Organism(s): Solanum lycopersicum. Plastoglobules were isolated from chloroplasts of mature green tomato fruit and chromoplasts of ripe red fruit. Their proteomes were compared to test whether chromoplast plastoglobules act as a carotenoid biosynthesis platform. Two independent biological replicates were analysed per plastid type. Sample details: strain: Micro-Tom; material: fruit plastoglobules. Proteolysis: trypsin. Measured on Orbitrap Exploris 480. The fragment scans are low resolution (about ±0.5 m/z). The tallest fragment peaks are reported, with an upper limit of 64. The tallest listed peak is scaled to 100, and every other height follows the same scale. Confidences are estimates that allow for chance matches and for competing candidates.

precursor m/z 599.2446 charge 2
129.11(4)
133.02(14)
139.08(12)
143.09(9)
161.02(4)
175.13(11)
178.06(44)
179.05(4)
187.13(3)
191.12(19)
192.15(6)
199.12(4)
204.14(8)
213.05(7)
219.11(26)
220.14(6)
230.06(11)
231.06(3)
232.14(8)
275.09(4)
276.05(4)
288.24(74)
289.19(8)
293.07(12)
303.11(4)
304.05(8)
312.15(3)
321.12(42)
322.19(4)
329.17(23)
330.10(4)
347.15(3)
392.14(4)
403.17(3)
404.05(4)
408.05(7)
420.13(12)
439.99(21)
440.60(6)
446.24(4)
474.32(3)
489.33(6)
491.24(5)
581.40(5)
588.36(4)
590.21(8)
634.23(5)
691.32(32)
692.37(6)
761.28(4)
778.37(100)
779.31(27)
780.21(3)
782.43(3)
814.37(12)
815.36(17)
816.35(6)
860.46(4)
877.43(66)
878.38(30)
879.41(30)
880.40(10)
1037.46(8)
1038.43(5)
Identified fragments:
| m/z | ion |
|---|---|
| 175.13 | y1 |
| 288.24 | y2 |
| 474.32 | y4 |
| 634.23 | y5 |
| 691.32 | y6 |
| 778.37 | y7 |
| 877.43 | y8 |
| 1037.46 | y9 |
| 321.12 | b2 |
| 420.13 | b3 |
| 761.28 | y7-NH3 |
| 860.46 | y8-NH3 |
| 303.11 | b2-H2O |
| 133.02 | a1 |
| 293.07 | a2 |
| 392.14 | a3 |
| 590.21 | precursor-H2O^2 |
| 692.37 | y6 isotope |
| 779.31 | y7 isotope |
| 878.38 | y8 isotope |
| 1038.43 | y9 isotope |
Assignment: C(cam)C(cam)VSGC(cam)ADIR
Posterior probability: 99%
Precursor error: +0.8 ppm
Intensity explained: 55%
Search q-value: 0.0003
Species: Solanum lycopersicum
Observed mass: 1196.475 Da
Residues whose order the peaks leave open: A7-D8